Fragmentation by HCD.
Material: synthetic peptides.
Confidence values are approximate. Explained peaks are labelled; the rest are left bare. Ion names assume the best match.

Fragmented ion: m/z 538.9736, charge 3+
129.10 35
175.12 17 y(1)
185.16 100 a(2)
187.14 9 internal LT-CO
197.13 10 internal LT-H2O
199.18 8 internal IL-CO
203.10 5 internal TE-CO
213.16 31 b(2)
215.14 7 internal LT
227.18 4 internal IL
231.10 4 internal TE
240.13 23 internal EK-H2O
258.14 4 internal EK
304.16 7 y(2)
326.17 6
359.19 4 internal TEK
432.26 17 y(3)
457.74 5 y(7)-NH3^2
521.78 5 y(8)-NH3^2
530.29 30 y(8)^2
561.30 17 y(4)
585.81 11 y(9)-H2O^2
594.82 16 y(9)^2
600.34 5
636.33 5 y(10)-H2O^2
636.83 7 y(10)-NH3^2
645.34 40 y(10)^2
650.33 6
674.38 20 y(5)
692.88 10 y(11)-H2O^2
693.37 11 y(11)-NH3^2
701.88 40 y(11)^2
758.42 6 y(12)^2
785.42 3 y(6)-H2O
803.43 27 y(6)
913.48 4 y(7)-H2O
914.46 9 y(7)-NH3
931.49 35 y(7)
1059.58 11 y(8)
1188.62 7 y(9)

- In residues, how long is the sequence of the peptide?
  A total of 13 residues.

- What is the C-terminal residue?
  Arginine, symbol R.

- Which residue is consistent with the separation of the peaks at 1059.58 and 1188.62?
  The interval measures 129.04 and matches glutamate (E), residue mass 129.04.

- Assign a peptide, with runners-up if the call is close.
  VILTEKQELEKER (0.99)

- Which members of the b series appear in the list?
  b2.